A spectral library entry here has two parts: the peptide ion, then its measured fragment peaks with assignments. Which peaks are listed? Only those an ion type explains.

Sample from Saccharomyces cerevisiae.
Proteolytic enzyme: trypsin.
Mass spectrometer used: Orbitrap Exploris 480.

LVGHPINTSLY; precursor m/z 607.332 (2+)
110.071 : 213 "imm. H"
129.102 : 218 "int. VG-CO"
136.076 : 766 "imm. Y"
157.097 : 47 "int. VG"
167.093 : 120 "int. GH-CO"
173.129 : 126 "int. SL-CO"
182.081 : 913 "y1"
185.165 : 254 "a2"
195.089 : 50 "int. GH"
198.086 : 39 "int. NT-H2O"
201.124 : 159 "int. SL"
213.160 : 163 "b2"
216.097 : 86 "int. NT"
295.166 : 257 "y2"
325.187 : 91 "int. PIN"
366.216 : 55 "b7++"
379.247 : 261 "a4"
407.240 : 494 "b4"
407.734 : 69 "b8-H2O++"
408.227 : 92 "b8-NH3++"
416.736 : 73 "b8++"
451.246 : 152 "b9-H2O++"
504.294 : 75 "b5"
513.271 : 55 "int. PINTS"
589.384 : 57 "a6"
617.376 : 199 "b6"
731.418 : 234 "b7"
814.466 : 201 "b8-H2O"
832.464 : 196 "b8"
891.508 : 161 "a9"
901.491 : 999 "b9-H2O"
902.476 : 85 "b9-NH3"
919.502 : 428 "b9"
1001.515 : 66 "y9"
1004.587 : 77 "a10"
1014.584 : 185 "b10-H2O"
1032.585 : 155 "b10"
Conf.: 0.99

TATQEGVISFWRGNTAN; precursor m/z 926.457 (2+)
101.071 : 62 "imm. Q"
120.081 : 139 "imm. F"
133.063 : 44 "y1"
145.099 : 164 "a2"
173.092 : 219 "b2"
212.102 : 60 "int. TQ-H2O"
230.114 : 197 "int. TQ"
256.128 : 66 "b3-H2O"
258.109 : 78 "int. QE"
341.145 : 58 "int. TQE-H2O"
359.156 : 68 "int. TQE"
384.189 : 89 "b4-H2O"
402.193 : 92 "b4"
513.228 : 62 "b5-H2O"
531.242 : 68 "b5"
570.252 : 89 "b6-H2O"
588.266 : 85 "b6"
632.310 : 110 "y6"
659.338 : 72 "a7"
669.326 : 131 "b7-H2O"
687.330 : 76 "b7"
780.882 : 69 "y14-H2O++"
801.357 : 69 "y7-NH3"
818.396 : 300 "y7"
948.437 : 74 "y8-NH3"
965.473 : 246 "y8"
1035.466 : 210 "y9-NH3"
1052.493 : 999 "y9"
1148.557 : 269 "y10-NH3"
1165.576 : 915 "y10"
1247.598 : 94 "y11-NH3"
1264.636 : 159 "y11"
1304.637 : 206 "y12-NH3"
1321.663 : 689 "y12"
1433.689 : 158 "b13"
1450.722 : 370 "y13"
1561.731 : 58 "y14-NH3"
Conf.: 0.99

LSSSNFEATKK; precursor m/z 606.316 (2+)
102.056 : 29 "imm. E"
120.081 : 56 "imm. F"
129.102 : 263 "y1-H2O"
130.086 : 68 "y1-NH3"
147.076 : 116 "int. SS-CO"
147.113 : 146 "y1"
157.061 : 53 "int. SS-H2O"
173.128 : 502 "a2"
175.071 : 105 "int. SS"
183.113 : 139 "b2-H2O"
201.123 : 311 "b2"
202.083 : 44 "int. SN"
230.150 : 80 "int. TK"
257.198 : 24 "y2-H2O"
262.119 : 22 "int. NF"
270.145 : 118 "b3-H2O"
271.103 : 30 "int. SSN-H2O"
275.208 : 126 "y2"
277.119 : 32 "int. FE"
289.113 : 30 "int. SSN"
348.156 : 27 "int. FEA"
357.178 : 26 "b4-H2O"
376.255 : 150 "y3"
391.162 : 31 "int. NFE"
410.716 : 20 "y7-NH3++"
419.225 : 52 "y7++"
429.286 : 38 "y4-H2O"
447.292 : 232 "y4"
449.205 : 21 "int. FEAT"
453.737 : 31 "y8-H2O++"
454.228 : 27 "y8-NH3++"
462.743 : 141 "y8++"
497.254 : 105 "y9-H2O++"
506.259 : 277 "y9++"
540.768 : 47 "y10-H2O++"
549.775 : 381 "y10++"
558.328 : 44 "y5-H2O"
576.334 : 233 "y5"
597.804 : 19 "prec-NH3++"
705.392 : 24 "y6-H2O"
723.405 : 344 "y6"
819.428 : 21 "y7-H2O"
820.418 : 82 "y7-NH3"
837.447 : 335 "y7"
906.466 : 38 "y8-H2O"
907.451 : 69 "y8-NH3"
924.477 : 458 "y8"
993.502 : 80 "y9-H2O"
994.483 : 60 "y9-NH3"
1011.510 : 999 "y9"
1080.533 : 95 "y10-H2O"
1081.509 : 61 "y10-NH3"
1098.542 : 880 "y10"
Conf.: 0.99

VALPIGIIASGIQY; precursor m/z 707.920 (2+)
101.071 : 310 "imm. Q"
136.076 : 243 "imm. Y"
143.118 : 231 "a2"
171.113 : 651 "b2"
182.081 : 372 "y1"
258.146 : 176 "int. SGI"
268.165 : 520 "int. PIG"
284.197 : 241 "b3"
292.130 : 999 "y2-H2O"
293.112 : 718 "y2-NH3"
310.139 : 492 "y2"
329.182 : 348 "int. IASG"
353.255 : 447 "a4"
355.236 : 92 "int. GIIA"
381.250 : 781 "b4"
386.204 : 215 "int. SGIQ"
466.339 : 159 "a5"
494.334 : 366 "b5"
523.362 : 184 "a6"
551.355 : 768 "b6"
565.367 : 327 "int. PIGIIA"
567.276 : 112 "y5"
636.440 : 220 "a7"
664.436 : 507 "b7"
751.399 : 235 "y7"
777.527 : 133 "b8"
848.559 : 57 "b9"
992.623 : 115 "b11"
Conf.: 0.99

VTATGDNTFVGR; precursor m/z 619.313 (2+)
120.081 : 30 "imm. F"
145.097 : 171 "int. TA-CO"
155.081 : 45 "int. TA-H2O"
173.092 : 176 "int. TA"
173.128 : 410 "a2"
175.119 : 85 "y1"
183.113 : 495 "b2-H2O"
201.123 : 280 "b2"
232.140 : 203 "y2"
254.150 : 256 "b3-H2O"
274.142 : 30 "int. TAT"
331.208 : 109 "y3"
355.198 : 49 "b4-H2O"
373.210 : 32 "b4"
474.731 : 37 "y9-H2O++"
475.225 : 38 "y9-NH3++"
478.278 : 178 "y4"
483.735 : 40 "y9++"
510.251 : 82 "y10-H2O++"
519.256 : 25 "y10++"
560.773 : 87 "y11-H2O++"
579.322 : 180 "y5"
693.368 : 467 "y6"
791.369 : 26 "y7-NH3"
808.396 : 257 "y7"
847.413 : 37 "y8-H2O"
848.386 : 49 "y8-NH3"
865.415 : 835 "y8"
948.450 : 75 "y9-H2O"
966.462 : 919 "y9"
1019.491 : 77 "y10-H2O"
1037.501 : 999 "y10"
1120.528 : 47 "y11-H2O"
1138.548 : 269 "y11"
Conf.: 0.99